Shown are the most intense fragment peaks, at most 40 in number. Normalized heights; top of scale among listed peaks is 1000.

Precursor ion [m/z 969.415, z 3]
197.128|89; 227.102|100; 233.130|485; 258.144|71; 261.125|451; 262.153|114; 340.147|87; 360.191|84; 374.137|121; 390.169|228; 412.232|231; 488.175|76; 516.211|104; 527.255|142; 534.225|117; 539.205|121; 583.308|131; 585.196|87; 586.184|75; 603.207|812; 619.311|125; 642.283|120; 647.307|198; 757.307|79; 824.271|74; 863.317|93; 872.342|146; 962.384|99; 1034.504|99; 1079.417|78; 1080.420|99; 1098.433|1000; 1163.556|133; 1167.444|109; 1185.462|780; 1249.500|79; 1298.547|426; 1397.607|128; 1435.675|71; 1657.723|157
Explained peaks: y3 = 412.232, y4 = 527.255, y5 = 642.283, y6 = 757.307, y7 = 872.342, y9 = 1098.433, y10 = 1185.462, y11 = 1298.547, y12 = 1397.607, y14 = 1657.723, b2 = 261.125, b3 = 390.169, b5 = 534.225, b6 = 647.307, b11 = 1249.500, y2-NH3 = 258.144, y9-H2O = 1080.420, y10-H2O = 1167.444, b2-CH4SO = 197.128, b5-H2O = 516.211, b6-CH4SO = 583.308, a2 = 233.130, a6 = 619.311, int(PE) = 227.102, int(PYV) = 360.191, int(PEM[+15.9949]) = 374.137, int(PEM[+15.9949]ND) = 603.207
Leading candidate: M[+15.9949]LESGLPEM[+15.9949]NDPYVLSPEDDDDHQK (prob. 99%)
PTMs: oxidation on M1 and oxidation on M9
Calculated monoisotopic mass: 2905.2270 Da
Share of listed intensity explained: 85%
Backbone bonds with an ion: 14 of 24
Protein match: Zinc finger protein 384 (ZNF384, Q8TF68)
Protein positions: 199-223
Taxon: Homo sapiens
Order not fixed by the main ion series: M1-L2, S4-G5, P7-D11, P12-Y13, P17-E18, H23-K25

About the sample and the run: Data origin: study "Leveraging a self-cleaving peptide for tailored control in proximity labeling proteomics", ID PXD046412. Sample: Homo sapiens. Experimental condition: material: cells; extract: streptavidin pull-down of biotinylated proteins. Digestion of the proteins employed trypsin. Instrument used: Q Exactive HF. Processing: isotope clusters collapsed and converted to charge 1; other peaks left as measured.